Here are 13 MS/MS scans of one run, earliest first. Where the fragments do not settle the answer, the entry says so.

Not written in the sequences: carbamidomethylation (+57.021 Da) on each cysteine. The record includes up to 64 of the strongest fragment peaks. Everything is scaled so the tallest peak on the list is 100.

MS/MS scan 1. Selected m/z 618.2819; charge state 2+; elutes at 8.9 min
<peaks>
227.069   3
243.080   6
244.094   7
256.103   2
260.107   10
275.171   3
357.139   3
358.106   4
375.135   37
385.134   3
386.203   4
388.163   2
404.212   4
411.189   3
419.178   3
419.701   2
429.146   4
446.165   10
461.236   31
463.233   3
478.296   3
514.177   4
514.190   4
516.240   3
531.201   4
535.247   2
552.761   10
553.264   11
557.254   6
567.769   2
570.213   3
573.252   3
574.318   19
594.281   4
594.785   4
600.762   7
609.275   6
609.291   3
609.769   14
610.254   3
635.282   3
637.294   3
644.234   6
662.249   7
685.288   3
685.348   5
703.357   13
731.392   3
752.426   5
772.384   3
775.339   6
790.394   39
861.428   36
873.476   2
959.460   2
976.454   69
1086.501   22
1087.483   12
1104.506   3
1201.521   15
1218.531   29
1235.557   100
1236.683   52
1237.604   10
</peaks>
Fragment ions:
b2-NH3 243.080
QD internal 244.094
b2 260.107
y2 275.171
b3-NH3 358.106
b3 375.135
y3-H2O 386.203
y3 404.212
b4-NH3 429.146
b4 446.165
y4 461.236
y10 2+ 552.761
y10 2+ isotope 553.264
y5 574.318
precursor-H2O 2+ 609.275
precursor-NH3 2+ 609.769
b6-H2O 644.234
b6 662.249
y6-H2O 685.348
y6 703.357
y7-H2O 772.384
b7 775.339
y7 790.394
y8 861.428
y9 976.454
y10-H2O 1086.501
y10-NH3 1087.483
y10 1104.506
precursor 1235.557
Leading candidate: MQDASELGEQK - 0.99
Modified residues: none
Error: -0.6 ppm
Protein match: HTH merR-type domain-containing protein (CXT95_10955, A0AAX0WJ82)
Measured neutral mass: 1234.549 Da

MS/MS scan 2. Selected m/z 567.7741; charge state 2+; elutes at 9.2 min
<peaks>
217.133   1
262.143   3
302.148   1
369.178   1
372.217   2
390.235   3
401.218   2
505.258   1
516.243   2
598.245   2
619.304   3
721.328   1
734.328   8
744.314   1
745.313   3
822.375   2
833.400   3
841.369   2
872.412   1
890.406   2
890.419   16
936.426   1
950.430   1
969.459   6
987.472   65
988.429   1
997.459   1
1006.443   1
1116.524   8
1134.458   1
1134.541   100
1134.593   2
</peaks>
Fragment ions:
a2 217.133
y2 262.143
b3 302.148
PGVD internal 369.178
y3-H2O 372.217
y3 390.235
b4 401.218
y4 505.258
b5 516.243
PGVDND internal 598.245
y5 619.304
y6 734.328
b7 745.313
y7 833.400
y8-H2O 872.412
y8 890.419
y9-H2O 969.459
y9 987.472
b9 988.429
precursor 1134.541
Leading candidate: FPGVDNDKDK - 0.99
Modified residues: none
Error: -1.5 ppm
Protein match: Tetratricopeptide TPR_2 repeat protein (Amuc_0544, B2UP12)
Measured neutral mass: 1133.534 Da

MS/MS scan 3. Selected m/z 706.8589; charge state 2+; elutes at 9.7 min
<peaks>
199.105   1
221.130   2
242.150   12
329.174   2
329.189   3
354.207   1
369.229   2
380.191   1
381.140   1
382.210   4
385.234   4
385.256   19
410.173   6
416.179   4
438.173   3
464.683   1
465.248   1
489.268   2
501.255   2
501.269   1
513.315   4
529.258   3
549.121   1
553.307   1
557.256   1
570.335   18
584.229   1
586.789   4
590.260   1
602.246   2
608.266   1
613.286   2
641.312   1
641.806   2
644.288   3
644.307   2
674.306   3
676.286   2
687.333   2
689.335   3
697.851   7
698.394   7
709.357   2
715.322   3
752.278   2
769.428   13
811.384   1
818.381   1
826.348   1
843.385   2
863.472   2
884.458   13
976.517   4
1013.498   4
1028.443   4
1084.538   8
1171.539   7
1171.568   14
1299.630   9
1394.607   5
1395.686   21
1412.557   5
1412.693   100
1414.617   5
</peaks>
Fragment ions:
b2 242.150
b4-H2O 382.210
y3 385.256
QSAE internal 416.179
a5 501.269
y4 513.315
b5 529.258
y5-NH3 553.307
y5 570.335
y12-H2O 2+ 641.312
y12-NH3 2+ 641.806
b6 644.288
a7 687.333
precursor-H2O 2+ 697.851
y6 698.394
b7 715.322
y7 769.428
b8 843.385
y8 884.458
y9 1013.498
y10 1084.538
y11 1171.568
y12 1299.630
Leading candidate: LQSAEDAQGQPLR - 0.99
Modified residues: none
Error: -1.6 ppm
Protein match: Uncharacterized protein (Amuc_1985, B2UNT0)
Measured neutral mass: 1411.703 Da

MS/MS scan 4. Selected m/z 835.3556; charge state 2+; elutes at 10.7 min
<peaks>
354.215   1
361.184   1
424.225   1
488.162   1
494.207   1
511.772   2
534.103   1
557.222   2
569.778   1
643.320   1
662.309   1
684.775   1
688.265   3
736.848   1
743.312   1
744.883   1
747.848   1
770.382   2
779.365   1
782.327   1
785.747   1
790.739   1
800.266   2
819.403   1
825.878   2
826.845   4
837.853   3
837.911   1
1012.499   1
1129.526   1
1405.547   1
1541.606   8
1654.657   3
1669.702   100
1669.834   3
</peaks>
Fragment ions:
b4 557.222
b5 688.265
precursor-NH3 2+ 826.845
y12 1541.606
precursor 1669.702
Leading candidate: KHCMMMENVNYGR - 0.90
Modified residues: only the fixed ones
Error: -1.6 ppm
Measured neutral mass: 1668.697 Da

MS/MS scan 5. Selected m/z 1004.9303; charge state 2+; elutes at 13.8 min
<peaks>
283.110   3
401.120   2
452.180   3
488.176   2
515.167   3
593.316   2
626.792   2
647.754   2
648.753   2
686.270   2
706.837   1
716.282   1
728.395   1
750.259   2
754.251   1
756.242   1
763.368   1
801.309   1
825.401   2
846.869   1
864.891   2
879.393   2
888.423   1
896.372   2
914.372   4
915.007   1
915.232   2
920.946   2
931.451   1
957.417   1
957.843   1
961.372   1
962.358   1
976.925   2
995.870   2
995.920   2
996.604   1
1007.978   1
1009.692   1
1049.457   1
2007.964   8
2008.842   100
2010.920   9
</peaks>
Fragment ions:
b4 515.167
b7 801.309
y16-H2O 2+ 864.891
b8-H2O 896.372
b8 914.372
precursor-H2O 2+ 995.920
precursor 2008.842
Leading candidate: MMDHAQSICPTGMGPYGR - 0.60
Measured neutral mass: 2007.846 Da

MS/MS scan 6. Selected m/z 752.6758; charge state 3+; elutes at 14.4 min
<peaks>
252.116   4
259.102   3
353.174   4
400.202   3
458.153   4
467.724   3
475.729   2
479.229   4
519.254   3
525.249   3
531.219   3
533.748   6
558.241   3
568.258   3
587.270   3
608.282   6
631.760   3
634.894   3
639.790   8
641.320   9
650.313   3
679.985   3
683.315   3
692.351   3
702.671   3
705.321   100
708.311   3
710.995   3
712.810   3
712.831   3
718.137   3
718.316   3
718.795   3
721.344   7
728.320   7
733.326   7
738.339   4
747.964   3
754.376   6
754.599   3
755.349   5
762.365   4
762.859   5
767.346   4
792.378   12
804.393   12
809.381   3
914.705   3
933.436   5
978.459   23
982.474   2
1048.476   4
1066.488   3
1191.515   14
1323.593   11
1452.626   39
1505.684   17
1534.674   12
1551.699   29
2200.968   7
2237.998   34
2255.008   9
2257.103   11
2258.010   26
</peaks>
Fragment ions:
SGN internal 259.102
y4 479.229
b10-NH3 2+ 568.258
y11-H2O 2+ 587.270
y5 608.282
y12 2+ 639.790
y6-CH4SO 641.320
y6 705.321
b13-NH3 2+ 718.316
b6 721.344
b14-H2O 2+ 767.346
b7 792.378
y7 804.393
y8 933.436
b8 978.459
b9-NH3 1048.476
y11 1191.515
b12 1323.593
b13 1452.626
b14-NH3 1534.674
b14 1551.699
Leading candidate: NHPCVIAWSSGNEVPEQGM[Oxidation]K - 0.90
Modified residues: oxidation on M19
Error: -1.9 ppm
Protein match: Glycoside hydrolase family 2 sugar binding (Amuc_0290, B2UMS6)
Measured neutral mass: 2255.006 Da

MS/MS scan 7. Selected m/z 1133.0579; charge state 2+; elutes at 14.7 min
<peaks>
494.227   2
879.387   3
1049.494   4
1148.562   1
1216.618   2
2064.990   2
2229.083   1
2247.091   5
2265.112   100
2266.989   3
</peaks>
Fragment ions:
y4 494.227
y8 879.387
y10 1049.494
y11 1148.562
b13 1216.618
y21 2064.990
precursor 2265.112
Leading candidate: TVGATVTSTNGQVGIGDNVSMEK - 0.60
Measured neutral mass: 2264.101 Da

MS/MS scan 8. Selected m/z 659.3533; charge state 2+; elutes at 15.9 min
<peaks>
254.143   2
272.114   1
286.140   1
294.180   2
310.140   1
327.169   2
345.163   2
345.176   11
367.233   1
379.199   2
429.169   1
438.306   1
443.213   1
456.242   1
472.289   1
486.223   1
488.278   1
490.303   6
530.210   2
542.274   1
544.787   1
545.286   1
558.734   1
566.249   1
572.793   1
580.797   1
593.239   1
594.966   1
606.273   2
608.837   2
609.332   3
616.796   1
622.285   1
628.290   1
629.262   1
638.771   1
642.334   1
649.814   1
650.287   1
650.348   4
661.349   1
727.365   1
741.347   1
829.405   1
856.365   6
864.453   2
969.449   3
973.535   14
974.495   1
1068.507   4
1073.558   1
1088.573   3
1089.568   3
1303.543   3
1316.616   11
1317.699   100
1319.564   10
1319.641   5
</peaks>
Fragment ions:
y2 294.180
b3-H2O 327.169
b3 345.176
y4-H2O 472.289
y4 490.303
y10 2+ 544.787
y10 2+ isotope 545.286
y11 2+ 608.837
precursor-H2O 2+ 650.348
y9 973.535
y10 1088.573
y10 isotope 1089.568
precursor 1317.699
Leading candidate: TKDPTDGLPVFK - 0.90
Modified residues: none
Error: -4.2 ppm
Protein match: Uncharacterized protein (Amuc_1731, B2UMJ3)
Measured neutral mass: 1316.692 Da

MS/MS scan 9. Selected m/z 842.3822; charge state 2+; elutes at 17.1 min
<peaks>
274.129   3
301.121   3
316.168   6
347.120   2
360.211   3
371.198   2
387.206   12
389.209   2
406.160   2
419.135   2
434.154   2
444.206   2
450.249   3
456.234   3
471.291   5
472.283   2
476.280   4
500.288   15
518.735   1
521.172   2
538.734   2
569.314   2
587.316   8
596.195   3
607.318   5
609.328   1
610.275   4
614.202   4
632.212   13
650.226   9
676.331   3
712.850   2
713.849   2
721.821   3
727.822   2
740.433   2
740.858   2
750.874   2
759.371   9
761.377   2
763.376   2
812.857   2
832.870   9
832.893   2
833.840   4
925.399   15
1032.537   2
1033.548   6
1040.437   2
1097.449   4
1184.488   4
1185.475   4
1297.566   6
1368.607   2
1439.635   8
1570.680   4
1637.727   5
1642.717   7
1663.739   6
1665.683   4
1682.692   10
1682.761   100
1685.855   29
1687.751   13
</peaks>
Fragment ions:
b3 316.168
b4 387.206
y4 450.249
b5 500.288
b6-H2O 569.314
b6 587.316
y5 610.275
b8 759.371
y8 925.399
y9 1040.437
y10 1097.449
y11 1184.488
y12 1297.566
y13 1368.607
y14 1439.635
y15 1570.680
Leading candidate: IMAALSGDPAM[Oxidation]CGAFR - 0.99
Modified residues: oxidation on M11
Error: -4.8 ppm
Protein match: DNA polymerase I (polA, B2UNN5)
Measured neutral mass: 1682.750 Da

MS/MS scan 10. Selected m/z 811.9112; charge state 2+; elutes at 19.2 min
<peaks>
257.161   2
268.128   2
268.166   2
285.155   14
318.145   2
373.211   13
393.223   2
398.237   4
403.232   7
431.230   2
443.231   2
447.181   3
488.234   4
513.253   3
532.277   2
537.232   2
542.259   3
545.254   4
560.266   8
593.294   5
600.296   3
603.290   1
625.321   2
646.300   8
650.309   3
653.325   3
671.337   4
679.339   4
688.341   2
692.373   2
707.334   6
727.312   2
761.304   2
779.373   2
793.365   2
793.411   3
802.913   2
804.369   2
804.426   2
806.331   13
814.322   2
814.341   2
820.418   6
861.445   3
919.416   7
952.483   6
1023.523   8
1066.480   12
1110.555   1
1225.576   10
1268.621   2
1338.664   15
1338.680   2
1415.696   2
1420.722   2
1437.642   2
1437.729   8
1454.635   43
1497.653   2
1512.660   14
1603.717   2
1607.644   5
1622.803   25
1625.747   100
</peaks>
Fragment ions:
b3-H2O 268.128
y3 393.223
y5 593.294
b6 600.296
b7-H2O 653.325
b7 671.337
y6 692.373
precursor-H2O 2+ 802.913
y8 952.483
y9 1023.523
y10 1110.555
precursor 1622.803
Leading candidate: DAVLNSAPYVAEFAR - 0.90
Modified residues: none
Error: -1.3 ppm
Protein match: Histidinol dehydrogenase (hisD, A0AAX0WM70)
Measured neutral mass: 1621.808 Da

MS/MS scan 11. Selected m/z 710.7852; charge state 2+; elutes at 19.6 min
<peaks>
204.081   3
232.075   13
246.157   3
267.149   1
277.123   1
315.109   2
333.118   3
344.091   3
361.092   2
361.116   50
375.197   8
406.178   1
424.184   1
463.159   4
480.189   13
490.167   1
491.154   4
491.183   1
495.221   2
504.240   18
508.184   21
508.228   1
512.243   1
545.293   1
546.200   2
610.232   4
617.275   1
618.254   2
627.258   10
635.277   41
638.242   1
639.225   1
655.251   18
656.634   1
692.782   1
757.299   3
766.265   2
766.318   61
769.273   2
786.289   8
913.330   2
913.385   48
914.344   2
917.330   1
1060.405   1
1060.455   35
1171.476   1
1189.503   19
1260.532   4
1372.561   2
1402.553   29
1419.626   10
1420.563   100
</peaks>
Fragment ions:
a2 204.081
b2 232.075
y2 246.157
a3 333.118
b3 361.116
y3 375.197
EFF internal 424.184
a4 480.189
AEFF internal 495.221
y4 504.240
b4 508.184
y5-NH3 618.254
a5 627.258
y5 635.277
b5 655.251
y6 766.318
b6 786.289
y7 913.385
b7 917.330
y8 1060.455
y9-H2O 1171.476
y9 1189.503
y10 1260.532
precursor 1420.563
Leading candidate: CAEFFMMEEAR - 0.99
Modified residues: only the fixed ones
Error: -4.4 ppm
Protein match: Uncharacterized protein (Amuc_1129, B2UR70)
Measured neutral mass: 1419.556 Da

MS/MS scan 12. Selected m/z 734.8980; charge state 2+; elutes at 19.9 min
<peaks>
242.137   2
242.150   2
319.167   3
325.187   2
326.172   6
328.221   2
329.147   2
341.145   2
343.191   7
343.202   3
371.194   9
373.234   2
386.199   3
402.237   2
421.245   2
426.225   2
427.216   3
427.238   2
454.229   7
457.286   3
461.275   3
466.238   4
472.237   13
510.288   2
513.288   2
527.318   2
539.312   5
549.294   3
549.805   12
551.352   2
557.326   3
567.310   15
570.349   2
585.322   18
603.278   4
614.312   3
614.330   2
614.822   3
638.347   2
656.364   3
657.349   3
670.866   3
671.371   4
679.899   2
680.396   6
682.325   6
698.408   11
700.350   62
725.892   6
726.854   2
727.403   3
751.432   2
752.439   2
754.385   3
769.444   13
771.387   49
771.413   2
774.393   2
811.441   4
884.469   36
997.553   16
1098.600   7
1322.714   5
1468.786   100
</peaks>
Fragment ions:
b3 242.150
y3 319.167
TLL internal 328.221
b4 371.194
y7 2+ 386.199
b5-H2O 454.229
y4 466.238
b5 472.237
y10 2+ 549.805
a6 557.326
b6-H2O 567.310
b6 585.322
y11 2+ 614.330
y12 2+ 670.866
y12 2+ isotope 671.371
b7-H2O 680.396
b7 698.408
y6 700.350
precursor-H2O 2+ 725.892
b8-H2O 751.432
b8 769.444
y7 771.387
y8 884.469
y9 997.553
y10 1098.600
y12-H2O 1322.714
precursor 1468.786
Leading candidate: GALETLLAPHFSGR - 0.99
Modified residues: none
Error: -1.3 ppm
Protein match: GTPase HflX (hflX, B2UPE7)
Measured neutral mass: 1467.781 Da

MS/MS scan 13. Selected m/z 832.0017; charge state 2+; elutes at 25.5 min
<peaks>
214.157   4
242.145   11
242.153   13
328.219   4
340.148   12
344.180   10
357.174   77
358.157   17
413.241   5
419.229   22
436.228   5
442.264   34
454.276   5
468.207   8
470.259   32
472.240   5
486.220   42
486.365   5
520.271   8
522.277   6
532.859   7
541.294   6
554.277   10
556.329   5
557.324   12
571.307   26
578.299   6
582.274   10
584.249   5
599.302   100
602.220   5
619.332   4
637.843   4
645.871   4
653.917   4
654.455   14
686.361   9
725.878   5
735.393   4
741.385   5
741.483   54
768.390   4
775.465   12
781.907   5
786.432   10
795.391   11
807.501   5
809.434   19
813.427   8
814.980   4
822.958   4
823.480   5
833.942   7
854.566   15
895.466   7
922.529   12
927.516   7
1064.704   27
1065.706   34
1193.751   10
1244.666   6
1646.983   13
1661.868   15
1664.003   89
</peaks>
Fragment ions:
a2 214.157
b2 242.153
b3-NH3 340.148
b3 357.174
DIE internal 358.157
a4 442.264
b4 470.259
QDIE internal 486.220
y4 486.365
y10 2+ 532.859
a5 571.307
b5-NH3 582.274
b5 599.302
y12 2+ 653.917
y6 654.455
y7 741.483
y14 2+ 775.465
b7 809.434
precursor-NH3 2+ 823.480
y8 854.566
b8 922.529
y10 1064.704
y10 isotope 1065.706
y11 1193.751
Leading candidate: IQDIEPLISPAILIK - 0.99
Modified residues: none
Error: -4.8 ppm
Protein match: Phospho-2-dehydro-3-deoxyheptonate aldolase (Amuc_0744, B2UQ45)
Measured neutral mass: 1661.989 Da

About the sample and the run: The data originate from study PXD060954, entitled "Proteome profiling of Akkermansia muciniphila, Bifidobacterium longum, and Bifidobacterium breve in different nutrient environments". The analysed material came from Akkermansia muciniphila ATCC BAA-835. Protease: trypsin. Data were collected on timsTOF Pro.